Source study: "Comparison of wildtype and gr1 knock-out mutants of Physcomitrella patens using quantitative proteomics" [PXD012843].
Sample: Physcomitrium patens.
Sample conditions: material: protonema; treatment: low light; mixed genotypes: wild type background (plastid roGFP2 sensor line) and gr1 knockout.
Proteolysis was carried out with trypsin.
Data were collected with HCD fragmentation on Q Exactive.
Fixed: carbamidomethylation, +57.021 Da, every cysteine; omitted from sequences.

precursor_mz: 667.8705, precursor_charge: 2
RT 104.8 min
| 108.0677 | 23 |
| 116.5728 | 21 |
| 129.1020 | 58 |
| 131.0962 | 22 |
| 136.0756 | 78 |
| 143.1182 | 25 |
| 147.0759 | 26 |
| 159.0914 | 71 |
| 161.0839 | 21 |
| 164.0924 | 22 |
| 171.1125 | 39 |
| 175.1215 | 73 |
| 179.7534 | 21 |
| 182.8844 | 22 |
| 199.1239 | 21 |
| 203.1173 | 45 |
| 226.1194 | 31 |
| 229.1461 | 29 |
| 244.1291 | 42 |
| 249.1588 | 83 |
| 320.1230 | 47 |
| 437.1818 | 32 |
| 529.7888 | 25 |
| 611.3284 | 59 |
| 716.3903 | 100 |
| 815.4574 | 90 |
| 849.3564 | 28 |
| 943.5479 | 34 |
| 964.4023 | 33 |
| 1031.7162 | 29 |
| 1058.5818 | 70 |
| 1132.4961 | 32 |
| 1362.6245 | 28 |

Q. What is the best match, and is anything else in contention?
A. IYDKVEELGIR
ID confidence: firm, 99%
Alternatives: n/a

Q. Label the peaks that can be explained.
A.
- 136.0756: imm Y
- 143.1182: internal LG-CO
- 171.1125: internal LG
- 175.1215: y1
- 244.1291: internal DK
- 249.1588: a2
- 529.7888: y9^2
- 611.3284: y10^2
- 716.3903: y6
- 815.4574: y7
- 943.5479: y8
- 1058.5818: y9

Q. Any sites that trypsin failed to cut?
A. 1; cleavage was missed after K4.

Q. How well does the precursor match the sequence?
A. The expected m/z is 667.8694, making the error +1.7 ppm.

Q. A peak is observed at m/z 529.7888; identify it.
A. m/z: 529.7888 | Ion: y9^2 | Description: the last 9 residues (DKVEELGIR), charge 2+